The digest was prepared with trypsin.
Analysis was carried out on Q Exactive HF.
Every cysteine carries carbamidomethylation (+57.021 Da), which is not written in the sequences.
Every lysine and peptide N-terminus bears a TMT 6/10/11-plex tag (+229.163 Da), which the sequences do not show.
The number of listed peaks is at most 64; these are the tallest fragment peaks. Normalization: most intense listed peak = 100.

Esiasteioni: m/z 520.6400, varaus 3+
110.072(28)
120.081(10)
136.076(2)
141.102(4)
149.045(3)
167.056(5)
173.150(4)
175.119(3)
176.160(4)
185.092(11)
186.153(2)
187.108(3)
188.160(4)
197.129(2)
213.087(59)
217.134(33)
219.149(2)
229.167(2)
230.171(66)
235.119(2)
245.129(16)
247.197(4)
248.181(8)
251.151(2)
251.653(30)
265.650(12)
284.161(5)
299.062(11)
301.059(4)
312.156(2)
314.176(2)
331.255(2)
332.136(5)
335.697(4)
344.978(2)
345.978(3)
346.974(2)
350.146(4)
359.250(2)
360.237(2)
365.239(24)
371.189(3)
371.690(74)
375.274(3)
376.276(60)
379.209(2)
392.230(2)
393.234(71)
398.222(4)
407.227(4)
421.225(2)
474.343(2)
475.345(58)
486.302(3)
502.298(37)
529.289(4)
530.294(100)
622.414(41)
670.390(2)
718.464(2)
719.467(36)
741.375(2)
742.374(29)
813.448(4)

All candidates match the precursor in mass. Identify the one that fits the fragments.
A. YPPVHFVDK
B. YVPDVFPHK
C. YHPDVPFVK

C

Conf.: very high, 99%
Matched peaks:
- imm(H), 110.072
- imm(F), 120.081
- imm(Y), 136.076
- int. PD-CO, 185.092
- int. VP, 197.129
- int. PD, 213.087
- int. PF-CO, 217.134
- whole tag, 230.171
- int. HP, 235.119
- int. PF, 245.129
- b2 2+, 265.650
- int. PDV, 312.156
- b3 2+, 314.176
- int. HPD, 350.146
- y1-NH3, 359.250
- y4 2+, 360.237
- a1, 365.239
- b4 2+, 371.690
- y1, 376.276
- b1, 393.234
- b5 2+, 421.225
- y2, 475.345
- a2, 502.298
- b2, 530.294
- y3, 622.414
- y4, 719.467
- b4, 742.374